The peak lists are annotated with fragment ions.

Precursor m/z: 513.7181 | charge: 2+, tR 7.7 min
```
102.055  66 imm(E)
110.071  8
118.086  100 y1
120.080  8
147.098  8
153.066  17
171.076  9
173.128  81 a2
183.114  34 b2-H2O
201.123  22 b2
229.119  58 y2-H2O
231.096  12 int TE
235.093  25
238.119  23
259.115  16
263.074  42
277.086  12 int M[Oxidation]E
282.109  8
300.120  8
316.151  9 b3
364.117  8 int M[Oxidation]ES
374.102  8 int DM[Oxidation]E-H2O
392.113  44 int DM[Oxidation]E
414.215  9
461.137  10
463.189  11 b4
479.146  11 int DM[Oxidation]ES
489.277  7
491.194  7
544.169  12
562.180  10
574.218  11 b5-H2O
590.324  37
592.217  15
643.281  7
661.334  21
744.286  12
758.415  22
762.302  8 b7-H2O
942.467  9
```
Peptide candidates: {"TVDM[Oxidation]ESTEV": "99%"}
Mods: oxidation on M4
Calculated mass: 1025.4223 Da
Intensity explained: 59%
Bonds covered: 4 of 8
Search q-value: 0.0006
Measured neutral mass: 1025.422 Da

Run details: Digestion enzyme: trypsin.